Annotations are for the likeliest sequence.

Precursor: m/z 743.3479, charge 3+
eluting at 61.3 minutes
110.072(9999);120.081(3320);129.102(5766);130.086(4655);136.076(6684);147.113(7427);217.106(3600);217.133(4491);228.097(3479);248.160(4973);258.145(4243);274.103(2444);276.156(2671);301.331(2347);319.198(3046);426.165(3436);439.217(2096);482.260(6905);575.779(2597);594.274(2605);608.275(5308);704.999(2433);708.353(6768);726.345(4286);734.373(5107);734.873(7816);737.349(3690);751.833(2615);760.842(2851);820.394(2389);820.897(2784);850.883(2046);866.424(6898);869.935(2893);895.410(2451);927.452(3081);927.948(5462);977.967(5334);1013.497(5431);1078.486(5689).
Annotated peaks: 147.113 [y1], 276.156 [y2], 439.217 [y3], 708.353 [y6], 866.424 [y8], 1013.497 [y9], 575.779 [y10++], 820.394 [y14++], 869.935 [y15++], 927.452 [y16++], 977.967 [y17++], 274.103 [b3], 1078.486 [b10], 608.275 [b11++], 760.842 [b14++], 895.410 [b17++], 129.102 [y1-H2O], 130.086 [y1-NH3], 258.145 [y2-H2O], 594.274 [y5-NH3], 751.833 [b14-H2O++], 850.883 [b16-H2O++], 737.349 [prec-H2O+++], 110.072 [H immonium], 120.081 [F immonium], 136.076 [Y immonium], 820.897 [y14++ M+1], 927.948 [y16++ M+1]
ID: DGTTDVTRTMHFGTPTAYEK (prob. 99%)
PTMs: none
Calculated mass: 2227.0215 Da
Explained intensity: 70%
Cleavages seen: 11 of 19
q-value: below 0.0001
Protein's organism: Mus musculus
Observed mass: 2227.022 Da
Order not fixed by the main ion series: D1-T3, T7-M10, G13-T14, P15-A17

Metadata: Sample: Mus musculus. Experimental condition: strain: C57BL/10J; extract: SDS lysate, MED FASP LysC and trypsin digest. Proteolytic enzyme: trypsin. Fragment spectra were generated by HCD and measured on Q Exactive HF.